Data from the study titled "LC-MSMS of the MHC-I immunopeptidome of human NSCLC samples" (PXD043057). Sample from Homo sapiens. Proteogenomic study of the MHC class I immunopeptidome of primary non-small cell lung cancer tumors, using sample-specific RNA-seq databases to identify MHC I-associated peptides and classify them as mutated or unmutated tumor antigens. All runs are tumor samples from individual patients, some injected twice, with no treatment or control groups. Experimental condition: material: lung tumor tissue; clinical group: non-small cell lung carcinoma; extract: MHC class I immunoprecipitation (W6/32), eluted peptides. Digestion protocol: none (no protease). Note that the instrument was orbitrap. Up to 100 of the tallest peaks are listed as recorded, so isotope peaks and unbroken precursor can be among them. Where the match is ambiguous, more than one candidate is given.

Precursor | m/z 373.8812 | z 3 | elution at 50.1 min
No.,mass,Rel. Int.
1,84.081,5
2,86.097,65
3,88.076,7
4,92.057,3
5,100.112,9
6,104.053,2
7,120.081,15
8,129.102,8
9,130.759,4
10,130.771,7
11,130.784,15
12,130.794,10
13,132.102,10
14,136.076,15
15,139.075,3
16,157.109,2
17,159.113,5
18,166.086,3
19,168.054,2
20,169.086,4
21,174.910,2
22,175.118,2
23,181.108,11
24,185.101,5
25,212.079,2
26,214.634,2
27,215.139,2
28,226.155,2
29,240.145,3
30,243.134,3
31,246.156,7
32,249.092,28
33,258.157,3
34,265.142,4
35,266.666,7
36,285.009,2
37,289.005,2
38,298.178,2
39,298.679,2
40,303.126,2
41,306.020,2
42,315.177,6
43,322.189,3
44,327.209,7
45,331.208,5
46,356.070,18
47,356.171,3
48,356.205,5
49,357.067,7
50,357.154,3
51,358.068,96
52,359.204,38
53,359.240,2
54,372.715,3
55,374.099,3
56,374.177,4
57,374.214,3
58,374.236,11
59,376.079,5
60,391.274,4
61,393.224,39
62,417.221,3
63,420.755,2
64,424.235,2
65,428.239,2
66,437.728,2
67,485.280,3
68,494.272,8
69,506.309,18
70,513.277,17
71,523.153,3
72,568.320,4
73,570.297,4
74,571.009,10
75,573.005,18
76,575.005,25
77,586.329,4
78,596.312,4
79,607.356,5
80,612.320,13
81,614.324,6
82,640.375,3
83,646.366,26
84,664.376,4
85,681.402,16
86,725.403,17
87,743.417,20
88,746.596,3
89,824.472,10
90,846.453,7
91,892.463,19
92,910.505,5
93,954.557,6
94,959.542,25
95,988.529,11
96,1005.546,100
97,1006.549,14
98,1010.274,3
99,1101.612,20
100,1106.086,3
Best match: RTTPGTLARF
Match confidence: 99%
Modified residues: none
Precursor mass error: +1.9 ppm
Intensity explained: 28%
Bond coverage: 8 of 9
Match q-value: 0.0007
Source protein: Cleavage and polyadenylation specificity factor subunit 2 (CPSF2, Q9P2I0)
Protein positions: 358-367
Residues the ladder does not order: R1-T2
Peak identities:
| m/z | ion |
|---|---|
| 166.086 | y1 |
| 322.189 | y2 |
| 393.224 | y3 |
| 506.309 | y4 |
| 607.356 | y5 |
| 664.376 | y6 |
| 258.157 | b2 |
| 359.204 | b3 |
| 513.277 | b5 |
| 614.324 | b6 |
| 954.557 | b9 |
| 646.366 | y6-H2O |
| 743.417 | y7-H2O |
| 240.145 | b2-H2O |
| 596.312 | b6-H2O |
| 331.208 | a3 |
| 485.280 | a5 |
| 586.329 | a6 |
| 86.097 | Imm-L/I |
| 120.081 | Imm-F |